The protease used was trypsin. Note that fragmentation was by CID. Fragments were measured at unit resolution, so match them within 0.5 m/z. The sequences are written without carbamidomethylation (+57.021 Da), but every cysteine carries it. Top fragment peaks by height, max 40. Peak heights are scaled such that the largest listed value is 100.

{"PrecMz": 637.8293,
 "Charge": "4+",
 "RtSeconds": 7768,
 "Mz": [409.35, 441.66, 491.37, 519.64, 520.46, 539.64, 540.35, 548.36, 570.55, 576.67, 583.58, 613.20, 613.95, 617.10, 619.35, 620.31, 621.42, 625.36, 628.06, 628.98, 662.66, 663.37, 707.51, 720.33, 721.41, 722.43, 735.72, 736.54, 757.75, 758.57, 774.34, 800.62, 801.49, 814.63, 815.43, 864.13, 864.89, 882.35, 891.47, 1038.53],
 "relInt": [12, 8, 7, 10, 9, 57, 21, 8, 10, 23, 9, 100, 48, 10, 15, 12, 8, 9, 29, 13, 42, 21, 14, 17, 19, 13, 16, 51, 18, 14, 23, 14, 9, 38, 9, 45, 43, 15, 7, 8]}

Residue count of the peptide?
21 residues in total.

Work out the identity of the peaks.
409.35 y10^3, 663.37 y11^2 +V, 736.54 y12^2 +F, 583.58 y14^3 +FE, 774.34 y19^3, 617.10 b5, 539.64 b9^2 or y9^2, 613.20 y10^2 or b10^2, 882.35 y7 or b15^2

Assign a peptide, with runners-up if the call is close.
LDMKEPSFEFVFPVPYHPIQK (near certain, 99%)

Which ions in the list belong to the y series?
y10, y11, y12, y14 and y19.

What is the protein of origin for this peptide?
Large ribosomal subunit protein mL38 (A0A8W8N0Q6), residues 269 to 289 (other genes whose proteins hold it: 3).

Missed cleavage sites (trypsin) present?
The chain stayed uncut after K4, which makes 1.